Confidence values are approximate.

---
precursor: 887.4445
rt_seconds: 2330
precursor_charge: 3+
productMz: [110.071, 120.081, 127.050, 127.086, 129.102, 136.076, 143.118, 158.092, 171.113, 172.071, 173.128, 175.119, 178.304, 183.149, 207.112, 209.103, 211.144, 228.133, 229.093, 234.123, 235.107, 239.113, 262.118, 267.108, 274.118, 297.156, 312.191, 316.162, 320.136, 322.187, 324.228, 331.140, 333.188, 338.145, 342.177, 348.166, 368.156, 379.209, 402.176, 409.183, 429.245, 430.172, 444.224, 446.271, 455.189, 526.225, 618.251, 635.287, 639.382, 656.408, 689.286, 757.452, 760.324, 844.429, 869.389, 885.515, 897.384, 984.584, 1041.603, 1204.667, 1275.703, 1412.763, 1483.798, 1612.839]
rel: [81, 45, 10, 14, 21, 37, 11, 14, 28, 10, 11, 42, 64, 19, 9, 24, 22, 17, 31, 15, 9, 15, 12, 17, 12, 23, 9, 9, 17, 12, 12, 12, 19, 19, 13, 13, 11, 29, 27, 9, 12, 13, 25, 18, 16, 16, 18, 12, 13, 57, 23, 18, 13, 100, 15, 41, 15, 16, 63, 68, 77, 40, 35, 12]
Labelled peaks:
110.07,immonium H
1275.70,y(12)+
1204.67,y(11)+
1041.60,y(10)+
656.41,y(6)+
120.08,immonium F
175.12,y(1)+
885.52,y(8)+
1412.76,y(13)+
136.08,immonium Y
1483.80,y(14)+
229.09,internal GGN
171.11,b(2)+
209.10,internal AH
211.14,internal PI
183.15,internal PI-CO
333.19,y(3)+
338.15,internal HEA
446.27,y(4)+
757.45,y(7)+
267.11,internal HE
228.13,b(3)+
320.14,internal HEA-H2O
984.58,y(9)+
455.19,internal STHE
239.11,internal TH
234.12,internal NF-CO
158.09,y(1)-NH3+
342.18,b(4)+
639.38,y(6)-NH3+
324.23,internal PII
1612.84,y(15)+
262.12,internal NF
429.25,y(4)-NH3+
143.12,a(2)+
368.16,internal THE
172.07,internal GN
207.11,internal AY-CO
235.11,internal AY
316.16,y(3)-NH3+
312.19,internal TPI
409.18,internal EAHA
Hits:
1. LGGNFAYSTHEAHAYGVQTPIIGTR | very strong, 99%
Mods: none | Theoretical neutral mass: 2659.3143 Da | Share of listed intensity explained: 68% | Backbone bonds with an ion: 16 of 24 | Taxon: Scylla paramamosain | Neutral mass: 2659.312 Da | Stretches of unproven order: L1-G2, F5-H10, P20-I21, G23-T24

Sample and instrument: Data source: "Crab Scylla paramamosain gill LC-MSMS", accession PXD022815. The sample analysed here came from Scylla paramamosain. Digestion was done with trypsin. Precursors were fragmented using HCD; instrument: Orbitrap Fusion Lumos.